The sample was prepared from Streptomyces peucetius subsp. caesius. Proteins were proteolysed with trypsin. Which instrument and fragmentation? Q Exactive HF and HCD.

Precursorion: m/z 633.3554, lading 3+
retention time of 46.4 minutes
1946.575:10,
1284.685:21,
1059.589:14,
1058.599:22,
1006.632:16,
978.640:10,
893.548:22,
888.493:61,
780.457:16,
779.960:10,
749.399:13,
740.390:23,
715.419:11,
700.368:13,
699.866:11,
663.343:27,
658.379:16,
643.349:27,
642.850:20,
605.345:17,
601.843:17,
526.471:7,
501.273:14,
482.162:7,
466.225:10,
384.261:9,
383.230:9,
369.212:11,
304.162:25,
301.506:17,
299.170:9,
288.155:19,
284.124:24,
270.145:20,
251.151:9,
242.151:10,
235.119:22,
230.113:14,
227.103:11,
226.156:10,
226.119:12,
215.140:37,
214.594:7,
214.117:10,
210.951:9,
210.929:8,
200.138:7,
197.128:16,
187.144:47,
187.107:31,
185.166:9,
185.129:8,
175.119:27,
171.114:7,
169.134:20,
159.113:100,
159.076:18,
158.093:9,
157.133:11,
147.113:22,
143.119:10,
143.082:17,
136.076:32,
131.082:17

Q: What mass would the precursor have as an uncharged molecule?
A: It comes to 1897.044 Da, via (m/z − 1.00728) × 3.

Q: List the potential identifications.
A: SVTLVNPEGLPKPEVYR (confident)

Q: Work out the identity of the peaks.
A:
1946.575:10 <?>,
1284.685:21 <y11>,
1059.589:14 <?>,
1058.599:22 <y9>,
1006.632:16 <?>,
978.640:10 <?>,
893.548:22 <?>,
888.493:61 <y7>,
780.457:16 <?>,
779.960:10 <?>,
749.399:13 <y13++>,
740.390:23 <?>,
715.419:11 <?>,
700.368:13 <y12++ isotope>,
699.866:11 <y12++>,
663.343:27 <y5>,
658.379:16 <?>,
643.349:27 <y11++ isotope>,
642.850:20 <y11++>,
605.345:17 <?>,
601.843:17 <?>,
526.471:7 <?>,
501.273:14 <?>,
482.162:7 <?>,
466.225:10 <?>,
384.261:9 <?>,
383.230:9 <b4-H2O>,
369.212:11 <?>,
304.162:25 <?>,
301.506:17 <?>,
299.170:9 <?>,
288.155:19 <b3>,
284.124:24 <int(PEG)>,
270.145:20 <b3-H2O>,
251.151:9 <?>,
242.151:10 <?>,
235.119:22 <?>,
230.113:14 <?>,
227.103:11 <int(PE)>,
226.156:10 <int(PK)>,
226.119:12 <?>,
215.140:37 <int(TL)>,
214.594:7 <?>,
214.117:10 <int(VN)>,
210.951:9 <?>,
210.929:8 <?>,
200.138:7 <?>,
197.128:16 <int(TL-H2O)>,
187.144:47 <int(TL-CO)>,
187.107:31 <b2>,
185.166:9 <?>,
185.129:8 <?>,
175.119:27 <y1>,
171.114:7 <int(GL)>,
169.134:20 <?>,
159.113:100 <a2>,
159.076:18 <?>,
158.093:9 <y1-NH3>,
157.133:11 <?>,
147.113:22 <?>,
143.119:10 <int(GL-CO)>,
143.082:17 <?>,
136.076:32 <Y immonium>,
131.082:17 <?>

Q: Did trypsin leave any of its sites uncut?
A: No, none.